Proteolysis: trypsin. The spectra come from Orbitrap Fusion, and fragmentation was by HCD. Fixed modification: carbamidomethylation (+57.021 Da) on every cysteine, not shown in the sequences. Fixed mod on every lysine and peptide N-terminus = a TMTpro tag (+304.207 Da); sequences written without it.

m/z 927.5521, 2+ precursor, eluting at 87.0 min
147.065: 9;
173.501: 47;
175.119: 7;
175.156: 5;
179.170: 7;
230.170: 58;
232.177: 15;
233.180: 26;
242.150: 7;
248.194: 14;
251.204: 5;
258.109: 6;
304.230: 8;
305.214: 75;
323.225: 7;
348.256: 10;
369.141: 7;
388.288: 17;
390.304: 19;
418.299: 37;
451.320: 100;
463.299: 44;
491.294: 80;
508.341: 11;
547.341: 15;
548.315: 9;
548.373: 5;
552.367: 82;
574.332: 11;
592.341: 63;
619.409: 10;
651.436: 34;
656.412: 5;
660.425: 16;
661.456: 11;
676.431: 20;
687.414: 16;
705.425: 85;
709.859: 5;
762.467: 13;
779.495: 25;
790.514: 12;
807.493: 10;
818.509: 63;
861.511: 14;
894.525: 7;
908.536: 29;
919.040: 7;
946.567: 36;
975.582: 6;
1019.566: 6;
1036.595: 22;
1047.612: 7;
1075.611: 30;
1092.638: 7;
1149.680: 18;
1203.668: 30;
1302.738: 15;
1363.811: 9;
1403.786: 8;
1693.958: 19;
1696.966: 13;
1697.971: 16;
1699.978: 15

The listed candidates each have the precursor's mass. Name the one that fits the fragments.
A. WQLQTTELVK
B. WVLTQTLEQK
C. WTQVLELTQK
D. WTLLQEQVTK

The answer is WTLLQEQVTK, option D. b and y ions that find a matching peak: 4 for A, 4 for B, 5 for C and 17 for D.

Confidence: 99%
Identified fragments: 451.32 -> y1; 552.37 -> y2; 651.44 -> y3; 779.50 -> y4; 908.54 -> y5; 1036.60 -> y6; 1149.68 -> y7; 1363.81 -> y9; 491.29 -> b1; 592.34 -> b2; 705.43 -> b3; 818.51 -> b4; 946.57 -> b5; 1075.61 -> b6; 1203.67 -> b7; 1302.74 -> b8; 1403.79 -> b9; 762.47 -> y4-NH3; 1019.57 -> y6-NH3; 574.33 -> b2-H2O; 687.41 -> b3-H2O; 463.30 -> a1; 790.51 -> a4; 1047.61 -> a6; 919.04 -> parent-NH3++; 242.15 -> int. LQ; 258.11 -> int. QE; 305.21 -> whole tag